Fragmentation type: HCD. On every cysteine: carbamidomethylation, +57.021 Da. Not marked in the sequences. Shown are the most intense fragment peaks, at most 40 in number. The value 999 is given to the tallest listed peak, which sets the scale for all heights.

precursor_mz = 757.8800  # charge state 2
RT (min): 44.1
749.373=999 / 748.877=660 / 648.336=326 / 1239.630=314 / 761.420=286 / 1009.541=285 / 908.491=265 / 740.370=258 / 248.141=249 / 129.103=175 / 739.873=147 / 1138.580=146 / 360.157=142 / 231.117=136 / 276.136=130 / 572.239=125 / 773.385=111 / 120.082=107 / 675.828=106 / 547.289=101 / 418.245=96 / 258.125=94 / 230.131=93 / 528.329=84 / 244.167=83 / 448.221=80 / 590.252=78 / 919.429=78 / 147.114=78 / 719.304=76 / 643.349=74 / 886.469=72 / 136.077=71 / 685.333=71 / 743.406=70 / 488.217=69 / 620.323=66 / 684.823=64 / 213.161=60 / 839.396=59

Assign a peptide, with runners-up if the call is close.
QFTETFLTERDK [confident, 99%]

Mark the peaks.
147.114 → y1
418.245 → y3
547.289 → y4
648.336 → y5
761.420 → y6
908.491 → y7
1009.541 → y8
1138.580 → y9
1239.630 → y10
620.323 → y10(2+)
276.136 → b2
684.823 → b11(2+)
129.103 → y1-H2O
743.406 → y6-H2O
685.333 → y11-NH3(2+)
258.125 → b2-H2O
360.157 → b3-NH3
488.217 → b4-H2O
590.252 → b5-NH3
675.828 → b11-H2O(2+)
248.141 → a2
748.877 → parent-H2O(2+)
749.373 → parent-NH3(2+)
120.082 → imm. F